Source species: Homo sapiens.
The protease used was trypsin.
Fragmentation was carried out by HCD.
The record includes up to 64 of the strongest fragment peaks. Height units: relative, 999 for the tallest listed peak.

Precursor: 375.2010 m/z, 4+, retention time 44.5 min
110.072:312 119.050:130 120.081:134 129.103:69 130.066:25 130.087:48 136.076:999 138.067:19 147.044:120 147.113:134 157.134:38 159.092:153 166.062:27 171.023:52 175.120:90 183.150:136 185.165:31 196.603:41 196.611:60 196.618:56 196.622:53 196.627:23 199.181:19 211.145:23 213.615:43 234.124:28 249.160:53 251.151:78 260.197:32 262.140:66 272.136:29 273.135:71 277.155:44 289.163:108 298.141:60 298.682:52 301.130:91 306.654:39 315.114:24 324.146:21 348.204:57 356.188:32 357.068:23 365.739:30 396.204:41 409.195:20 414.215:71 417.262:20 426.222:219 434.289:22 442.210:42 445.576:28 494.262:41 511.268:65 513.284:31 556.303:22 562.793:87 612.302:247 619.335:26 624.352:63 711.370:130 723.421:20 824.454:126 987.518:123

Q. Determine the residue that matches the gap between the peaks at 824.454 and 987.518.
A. Spacing 163.064 -> tyrosine (Y), residue mass 163.063.

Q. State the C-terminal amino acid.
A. Arginine (R)

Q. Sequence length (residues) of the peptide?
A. 11 amino acid residues.

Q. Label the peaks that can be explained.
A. 136.08 (imm Y), 110.07 (imm H), 612.30 (y4), 426.22 (y3), 159.09 (imm W), 183.15 (PL-CO internal), 711.37 (y5), 824.45 (y6), 987.52 (y7), 289.16 (y2), 301.13 (HY internal), 175.12 (y1), 562.79 (y8(2+)), 251.15 (LH internal), 273.14 (HY-CO internal), 414.22 (LHY internal), 511.27 (b4), 624.35 (PLHYL internal), 298.14 (y4-NH3(2+)), 348.20 (PLH internal), 249.16 (YL-CO internal), 277.16 (YL internal), 213.62 (y3(2+)), 494.26 (y7(2+)), 306.65 (y4(2+)), 356.19 (y5(2+)), 513.28 (HYLV internal), 272.14 (y2-NH3), 445.58 (y10(3+)), 619.34 (y9(2+)), 211.15 (PL internal), 324.15 (WH internal), 409.20 (y3-NH3), 723.42 (PLHYLV internal)

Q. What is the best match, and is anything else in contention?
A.
1. YPLHYLVWHNR, firm

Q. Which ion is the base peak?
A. The peak at m/z 136.076 is assigned to imm Y, which represents the immonium ion of tyrosine.

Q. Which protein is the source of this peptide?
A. Ankyrin repeat domain-containing protein 13B (ANKRD13B, Q86YJ7), residues 16 to 26.